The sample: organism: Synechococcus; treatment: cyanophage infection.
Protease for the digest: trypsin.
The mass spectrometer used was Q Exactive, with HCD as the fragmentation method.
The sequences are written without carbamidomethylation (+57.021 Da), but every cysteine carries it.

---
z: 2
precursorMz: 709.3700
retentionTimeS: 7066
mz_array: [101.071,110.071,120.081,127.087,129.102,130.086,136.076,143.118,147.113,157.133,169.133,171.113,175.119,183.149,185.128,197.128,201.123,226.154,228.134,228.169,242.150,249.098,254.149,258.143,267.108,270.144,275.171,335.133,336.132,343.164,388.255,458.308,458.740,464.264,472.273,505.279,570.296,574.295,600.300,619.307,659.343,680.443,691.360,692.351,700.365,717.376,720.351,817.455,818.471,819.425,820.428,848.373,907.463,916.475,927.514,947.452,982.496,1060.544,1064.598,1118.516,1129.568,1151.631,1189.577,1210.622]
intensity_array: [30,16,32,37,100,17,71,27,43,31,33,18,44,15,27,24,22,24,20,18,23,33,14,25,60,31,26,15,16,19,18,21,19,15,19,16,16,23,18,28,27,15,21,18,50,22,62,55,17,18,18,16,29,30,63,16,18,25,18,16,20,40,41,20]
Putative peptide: EHSSALELYIQK
Confidence in the match: 90%
Mods: none | Elemental formula: C63H100N16O21 | Precursor mass error: +0.4 ppm | Intensity explained: 32% | Bonds covered: 5 of 11
Interpreted peaks: 129.102 y1-H2O | 136.076 Imm-Y | 267.108 b2 | 700.365 p-H2O++ | 147.113 y1 | 1151.631 y10 | 249.098 b2-H2O | 101.071 Imm-Q | 275.171 y2 | 258.143 y2-NH3 | 388.255 y3 | 1064.598 y9 | 130.086 y1-NH3 | 110.071 Imm-H | 336.132 b3-H2O